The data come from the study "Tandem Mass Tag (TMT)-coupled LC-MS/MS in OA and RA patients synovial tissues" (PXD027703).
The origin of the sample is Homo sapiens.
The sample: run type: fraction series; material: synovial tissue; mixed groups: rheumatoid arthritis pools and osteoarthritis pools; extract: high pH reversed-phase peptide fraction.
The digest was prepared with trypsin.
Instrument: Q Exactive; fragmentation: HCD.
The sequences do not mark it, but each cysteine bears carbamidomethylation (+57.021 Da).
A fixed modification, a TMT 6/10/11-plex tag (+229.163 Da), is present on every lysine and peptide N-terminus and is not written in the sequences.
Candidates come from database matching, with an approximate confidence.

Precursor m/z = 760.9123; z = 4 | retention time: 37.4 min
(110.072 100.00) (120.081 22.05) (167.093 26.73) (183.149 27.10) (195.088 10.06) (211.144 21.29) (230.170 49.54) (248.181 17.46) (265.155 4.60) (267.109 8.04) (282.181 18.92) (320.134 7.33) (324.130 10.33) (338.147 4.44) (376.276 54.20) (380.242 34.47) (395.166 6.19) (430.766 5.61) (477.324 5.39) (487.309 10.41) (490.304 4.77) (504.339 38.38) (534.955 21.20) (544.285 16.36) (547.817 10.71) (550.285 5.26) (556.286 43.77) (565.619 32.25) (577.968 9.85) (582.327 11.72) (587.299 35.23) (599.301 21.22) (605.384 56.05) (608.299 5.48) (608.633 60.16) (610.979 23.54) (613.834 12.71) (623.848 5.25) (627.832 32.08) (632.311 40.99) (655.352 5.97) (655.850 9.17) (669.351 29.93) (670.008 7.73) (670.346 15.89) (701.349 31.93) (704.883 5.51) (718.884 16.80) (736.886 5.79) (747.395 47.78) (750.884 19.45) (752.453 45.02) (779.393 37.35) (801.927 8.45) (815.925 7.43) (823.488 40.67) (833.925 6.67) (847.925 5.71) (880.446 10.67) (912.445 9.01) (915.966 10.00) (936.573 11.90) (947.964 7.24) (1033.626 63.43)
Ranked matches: {"KGDTFSCM(ox)VGHEALPLAFTQK": 0.99}
PTMs: oxidation on M8 | Calculated monoisotopic mass: 3039.6130 Da | Cleavages seen: 17 of 20 | Protein: Immunoglobulin heavy constant alpha 1 (IGHA1, P01876) | Protein positions: 307-327
Identified fragments: 376.276 y1+, 504.339 y2+, 605.384 y3+, 752.453 y4+, 823.488 y5+, 936.573 y6+, 1033.626 y7+, 380.242 b3++, 430.766 b4++, 547.817 b6++, 627.832 b7++, 701.349 b8++, 750.884 b9++, 779.393 b10++, 847.925 b11++, 565.619 b11+++, 912.445 b12++, 608.633 b12+++, 947.964 b13++, 632.311 b13+++, 670.008 b14+++, 487.309 y2-NH3+, 167.093 int. GH-CO, 183.149 int. LP-CO, 195.088 int. GH, 211.144 int. LP, 267.109 int. HE, 282.181 int. ALP, 320.134 int. HEA-H2O, 324.130 int. GHE, 338.147 int. HEA, 395.166 int. GHEA, 110.072 immonium H, 120.081 immonium F, 230.170 intact tag, 670.346 b14+++ 13C